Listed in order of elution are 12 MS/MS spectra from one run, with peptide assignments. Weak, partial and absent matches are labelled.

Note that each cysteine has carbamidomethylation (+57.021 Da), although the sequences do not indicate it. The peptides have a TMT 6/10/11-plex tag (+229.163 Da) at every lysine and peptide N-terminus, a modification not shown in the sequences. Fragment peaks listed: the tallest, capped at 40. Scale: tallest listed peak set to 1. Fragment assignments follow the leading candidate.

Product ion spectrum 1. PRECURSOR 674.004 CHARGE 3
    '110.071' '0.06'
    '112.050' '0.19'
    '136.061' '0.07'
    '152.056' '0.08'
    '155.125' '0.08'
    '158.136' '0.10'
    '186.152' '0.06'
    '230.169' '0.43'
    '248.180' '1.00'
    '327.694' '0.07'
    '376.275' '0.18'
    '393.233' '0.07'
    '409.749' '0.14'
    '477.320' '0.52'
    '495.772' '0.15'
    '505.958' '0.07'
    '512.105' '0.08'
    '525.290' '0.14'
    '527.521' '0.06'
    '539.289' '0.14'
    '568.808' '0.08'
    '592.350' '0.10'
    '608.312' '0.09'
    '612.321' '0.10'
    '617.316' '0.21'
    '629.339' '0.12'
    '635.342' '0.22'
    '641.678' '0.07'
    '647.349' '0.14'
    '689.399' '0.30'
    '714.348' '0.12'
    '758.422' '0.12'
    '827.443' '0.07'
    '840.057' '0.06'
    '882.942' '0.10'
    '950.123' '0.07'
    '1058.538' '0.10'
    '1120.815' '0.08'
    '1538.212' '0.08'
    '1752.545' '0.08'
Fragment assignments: no assignments
Best match: none found

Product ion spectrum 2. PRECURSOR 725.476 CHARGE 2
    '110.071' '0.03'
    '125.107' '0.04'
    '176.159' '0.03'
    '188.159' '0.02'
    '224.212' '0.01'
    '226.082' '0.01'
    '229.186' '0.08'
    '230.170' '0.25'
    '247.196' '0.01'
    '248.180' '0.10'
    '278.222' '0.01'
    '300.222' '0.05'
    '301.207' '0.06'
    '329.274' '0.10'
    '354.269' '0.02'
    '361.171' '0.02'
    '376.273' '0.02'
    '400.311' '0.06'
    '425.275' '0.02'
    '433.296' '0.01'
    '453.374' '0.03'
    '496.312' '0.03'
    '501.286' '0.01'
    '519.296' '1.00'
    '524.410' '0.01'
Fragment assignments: no assignments
Best match: no reliable match

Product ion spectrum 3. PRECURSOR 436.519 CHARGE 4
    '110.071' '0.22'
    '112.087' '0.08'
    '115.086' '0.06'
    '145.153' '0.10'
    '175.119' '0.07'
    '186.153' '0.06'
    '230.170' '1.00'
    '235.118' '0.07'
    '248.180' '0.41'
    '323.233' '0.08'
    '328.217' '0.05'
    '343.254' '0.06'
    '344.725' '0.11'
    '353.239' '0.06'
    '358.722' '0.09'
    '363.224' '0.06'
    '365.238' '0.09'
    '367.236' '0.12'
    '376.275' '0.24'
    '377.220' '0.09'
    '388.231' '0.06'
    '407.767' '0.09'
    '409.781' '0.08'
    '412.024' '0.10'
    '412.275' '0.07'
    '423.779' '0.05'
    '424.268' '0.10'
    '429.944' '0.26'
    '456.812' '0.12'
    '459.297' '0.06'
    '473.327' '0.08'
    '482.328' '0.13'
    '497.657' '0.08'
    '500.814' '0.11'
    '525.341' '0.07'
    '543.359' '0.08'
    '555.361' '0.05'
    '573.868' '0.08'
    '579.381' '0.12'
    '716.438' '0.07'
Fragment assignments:
mz,ion
376.28,y1
323.23,y3^2
343.25,b1
367.24,b4^2
423.78,b5^2
459.30,b6^2
456.81,y6-98^2
525.34,y7-98^2
573.87,y8-98^2
482.33,b2-17
579.38,b3-17
716.44,b4-17
358.72,b4-17^2
500.81,b7-98^2
412.02,precursor-98^4
110.07,immonium H
112.09,immonium R-17
230.17,cleaved tag
412.28,precursor-98^4 M+1
Best match: IRPHIAT[+79.9663]LRK
Confidence: firm, 98%
Elemental formula: C70[13C]8H138N21[15N]2O19P
Order taken from the database: R2-H4, L8-R9

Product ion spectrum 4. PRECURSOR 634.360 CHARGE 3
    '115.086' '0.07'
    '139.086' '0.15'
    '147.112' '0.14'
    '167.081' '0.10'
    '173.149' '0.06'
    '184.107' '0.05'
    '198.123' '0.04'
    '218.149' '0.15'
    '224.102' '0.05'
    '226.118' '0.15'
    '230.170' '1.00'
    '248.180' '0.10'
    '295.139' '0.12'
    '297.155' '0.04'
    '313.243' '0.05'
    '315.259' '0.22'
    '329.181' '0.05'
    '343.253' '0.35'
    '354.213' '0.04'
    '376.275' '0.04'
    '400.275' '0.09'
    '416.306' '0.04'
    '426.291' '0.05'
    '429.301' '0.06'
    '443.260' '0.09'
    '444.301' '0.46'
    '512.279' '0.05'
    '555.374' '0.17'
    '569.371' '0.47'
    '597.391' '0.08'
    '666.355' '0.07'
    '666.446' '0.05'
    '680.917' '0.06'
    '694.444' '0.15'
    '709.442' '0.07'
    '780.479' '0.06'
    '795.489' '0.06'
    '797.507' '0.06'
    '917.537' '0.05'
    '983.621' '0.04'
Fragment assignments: no assignments
Best match: unidentified

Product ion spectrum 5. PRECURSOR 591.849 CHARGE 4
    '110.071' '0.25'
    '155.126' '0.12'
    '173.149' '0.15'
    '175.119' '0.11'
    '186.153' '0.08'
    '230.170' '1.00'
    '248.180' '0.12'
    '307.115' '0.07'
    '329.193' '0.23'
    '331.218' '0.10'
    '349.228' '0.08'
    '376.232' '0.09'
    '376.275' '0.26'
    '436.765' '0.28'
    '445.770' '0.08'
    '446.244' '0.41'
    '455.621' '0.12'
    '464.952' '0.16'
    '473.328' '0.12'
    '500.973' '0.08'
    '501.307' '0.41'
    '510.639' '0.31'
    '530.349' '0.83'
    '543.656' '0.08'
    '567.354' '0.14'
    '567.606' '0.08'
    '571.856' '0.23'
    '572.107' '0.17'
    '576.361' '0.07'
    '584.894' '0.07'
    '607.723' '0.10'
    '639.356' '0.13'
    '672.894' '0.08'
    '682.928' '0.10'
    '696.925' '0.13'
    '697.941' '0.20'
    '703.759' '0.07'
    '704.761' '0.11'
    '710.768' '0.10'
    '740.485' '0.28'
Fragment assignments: no assignments
Best match: unidentified

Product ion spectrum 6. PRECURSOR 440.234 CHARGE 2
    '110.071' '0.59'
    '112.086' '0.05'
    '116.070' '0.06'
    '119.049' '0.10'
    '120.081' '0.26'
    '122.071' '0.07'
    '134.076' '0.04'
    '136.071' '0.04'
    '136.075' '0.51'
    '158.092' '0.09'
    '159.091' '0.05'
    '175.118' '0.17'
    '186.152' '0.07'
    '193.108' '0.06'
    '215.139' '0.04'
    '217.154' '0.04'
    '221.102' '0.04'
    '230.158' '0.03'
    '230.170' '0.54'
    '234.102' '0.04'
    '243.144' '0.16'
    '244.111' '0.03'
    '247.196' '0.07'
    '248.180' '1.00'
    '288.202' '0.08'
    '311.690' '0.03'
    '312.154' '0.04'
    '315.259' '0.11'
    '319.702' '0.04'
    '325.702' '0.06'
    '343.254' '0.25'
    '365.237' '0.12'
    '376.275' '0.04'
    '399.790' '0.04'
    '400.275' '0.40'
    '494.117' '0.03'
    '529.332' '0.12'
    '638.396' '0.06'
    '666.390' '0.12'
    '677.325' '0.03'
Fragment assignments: no assignments
Best match: no reliable match

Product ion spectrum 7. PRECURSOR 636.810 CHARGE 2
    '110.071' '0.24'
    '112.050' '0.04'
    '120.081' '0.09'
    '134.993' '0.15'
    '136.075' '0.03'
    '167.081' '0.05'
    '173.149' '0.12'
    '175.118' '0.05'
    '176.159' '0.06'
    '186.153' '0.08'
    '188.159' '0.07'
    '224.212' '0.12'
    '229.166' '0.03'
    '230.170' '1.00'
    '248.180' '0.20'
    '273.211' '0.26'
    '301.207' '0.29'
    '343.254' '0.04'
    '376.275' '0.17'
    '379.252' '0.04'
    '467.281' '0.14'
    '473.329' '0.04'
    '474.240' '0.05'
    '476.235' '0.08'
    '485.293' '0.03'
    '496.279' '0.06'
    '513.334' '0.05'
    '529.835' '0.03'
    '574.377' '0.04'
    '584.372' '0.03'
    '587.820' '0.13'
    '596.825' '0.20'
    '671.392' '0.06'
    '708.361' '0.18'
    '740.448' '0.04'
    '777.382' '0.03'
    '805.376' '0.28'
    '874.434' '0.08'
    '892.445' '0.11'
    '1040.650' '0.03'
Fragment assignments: no assignments
Best match: none found

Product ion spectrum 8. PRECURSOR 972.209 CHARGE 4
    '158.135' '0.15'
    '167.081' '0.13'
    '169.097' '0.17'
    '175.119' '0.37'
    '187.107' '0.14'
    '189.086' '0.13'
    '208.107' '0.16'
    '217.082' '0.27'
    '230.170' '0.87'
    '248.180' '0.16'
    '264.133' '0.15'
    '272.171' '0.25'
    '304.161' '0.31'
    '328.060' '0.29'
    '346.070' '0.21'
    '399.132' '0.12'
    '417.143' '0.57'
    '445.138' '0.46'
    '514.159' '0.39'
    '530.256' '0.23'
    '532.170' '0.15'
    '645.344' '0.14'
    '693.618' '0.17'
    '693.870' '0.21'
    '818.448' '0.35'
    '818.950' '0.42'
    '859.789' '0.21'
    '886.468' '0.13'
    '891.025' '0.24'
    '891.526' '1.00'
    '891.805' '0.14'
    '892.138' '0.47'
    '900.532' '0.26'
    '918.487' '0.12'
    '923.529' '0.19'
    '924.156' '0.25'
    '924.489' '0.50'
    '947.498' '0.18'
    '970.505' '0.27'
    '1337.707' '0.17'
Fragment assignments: no assignments
Best match: none found

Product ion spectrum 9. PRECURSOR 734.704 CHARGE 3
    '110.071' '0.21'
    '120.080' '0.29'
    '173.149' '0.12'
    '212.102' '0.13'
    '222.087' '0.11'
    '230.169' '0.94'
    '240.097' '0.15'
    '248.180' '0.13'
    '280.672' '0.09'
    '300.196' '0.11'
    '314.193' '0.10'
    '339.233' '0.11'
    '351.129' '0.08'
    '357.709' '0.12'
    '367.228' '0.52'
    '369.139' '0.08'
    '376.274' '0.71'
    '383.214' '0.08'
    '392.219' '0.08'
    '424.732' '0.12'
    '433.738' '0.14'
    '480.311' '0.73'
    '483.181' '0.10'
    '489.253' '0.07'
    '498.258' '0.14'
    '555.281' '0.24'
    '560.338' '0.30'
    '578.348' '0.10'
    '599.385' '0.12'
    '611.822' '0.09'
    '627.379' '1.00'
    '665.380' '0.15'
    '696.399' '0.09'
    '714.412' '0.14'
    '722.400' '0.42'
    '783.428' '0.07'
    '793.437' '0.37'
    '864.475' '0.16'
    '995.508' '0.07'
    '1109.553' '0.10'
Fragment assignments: no assignments
Best match: none found

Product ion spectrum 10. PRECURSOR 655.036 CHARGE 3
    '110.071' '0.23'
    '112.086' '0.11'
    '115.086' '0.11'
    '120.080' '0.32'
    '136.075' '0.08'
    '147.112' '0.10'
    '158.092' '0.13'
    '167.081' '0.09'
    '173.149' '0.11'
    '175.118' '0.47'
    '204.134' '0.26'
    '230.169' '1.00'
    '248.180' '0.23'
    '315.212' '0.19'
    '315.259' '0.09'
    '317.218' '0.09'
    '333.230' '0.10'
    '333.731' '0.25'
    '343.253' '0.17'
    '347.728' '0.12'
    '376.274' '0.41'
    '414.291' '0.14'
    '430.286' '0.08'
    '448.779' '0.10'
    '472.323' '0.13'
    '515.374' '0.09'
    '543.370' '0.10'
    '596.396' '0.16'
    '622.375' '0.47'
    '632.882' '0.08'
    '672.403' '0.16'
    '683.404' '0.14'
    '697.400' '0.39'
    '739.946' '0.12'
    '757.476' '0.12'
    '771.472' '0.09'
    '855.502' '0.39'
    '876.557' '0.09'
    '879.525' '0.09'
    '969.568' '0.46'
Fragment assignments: no assignments
Best match: none found

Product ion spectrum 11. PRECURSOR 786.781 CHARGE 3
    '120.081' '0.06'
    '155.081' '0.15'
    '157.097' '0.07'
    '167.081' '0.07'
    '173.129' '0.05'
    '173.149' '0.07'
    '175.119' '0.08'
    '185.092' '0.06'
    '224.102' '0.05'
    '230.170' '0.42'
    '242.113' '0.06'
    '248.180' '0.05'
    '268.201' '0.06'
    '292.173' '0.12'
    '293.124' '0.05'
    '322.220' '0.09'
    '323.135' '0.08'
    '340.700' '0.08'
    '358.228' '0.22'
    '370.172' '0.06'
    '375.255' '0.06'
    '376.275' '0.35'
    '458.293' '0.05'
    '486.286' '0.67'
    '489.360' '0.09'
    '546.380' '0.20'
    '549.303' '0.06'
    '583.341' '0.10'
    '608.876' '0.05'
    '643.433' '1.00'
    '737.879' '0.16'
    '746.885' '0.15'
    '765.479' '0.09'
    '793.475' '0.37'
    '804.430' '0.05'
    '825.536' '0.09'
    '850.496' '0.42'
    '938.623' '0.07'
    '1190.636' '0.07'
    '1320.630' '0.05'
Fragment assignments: no assignments
Best match: no peptide assigned

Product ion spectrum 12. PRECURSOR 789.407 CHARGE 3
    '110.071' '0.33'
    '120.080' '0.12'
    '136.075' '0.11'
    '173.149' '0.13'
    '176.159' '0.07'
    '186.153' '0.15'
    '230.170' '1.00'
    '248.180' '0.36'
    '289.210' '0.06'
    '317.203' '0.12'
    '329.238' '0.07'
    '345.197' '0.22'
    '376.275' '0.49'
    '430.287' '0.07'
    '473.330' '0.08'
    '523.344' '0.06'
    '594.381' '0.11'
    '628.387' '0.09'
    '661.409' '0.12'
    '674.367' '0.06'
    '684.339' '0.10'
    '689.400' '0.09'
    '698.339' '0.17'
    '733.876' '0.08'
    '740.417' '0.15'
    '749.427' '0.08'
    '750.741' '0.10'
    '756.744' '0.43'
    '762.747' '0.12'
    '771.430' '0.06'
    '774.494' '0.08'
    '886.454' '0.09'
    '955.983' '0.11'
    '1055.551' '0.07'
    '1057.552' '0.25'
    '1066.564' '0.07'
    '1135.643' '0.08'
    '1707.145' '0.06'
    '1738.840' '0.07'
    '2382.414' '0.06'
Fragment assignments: no assignments
Best match: no peptide assigned

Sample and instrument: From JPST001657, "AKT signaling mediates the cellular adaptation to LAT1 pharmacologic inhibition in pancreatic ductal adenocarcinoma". Taxonomy: Homo sapiens. Enzyme used for proteolysis: trypsin. MS instrument: Q Exactive.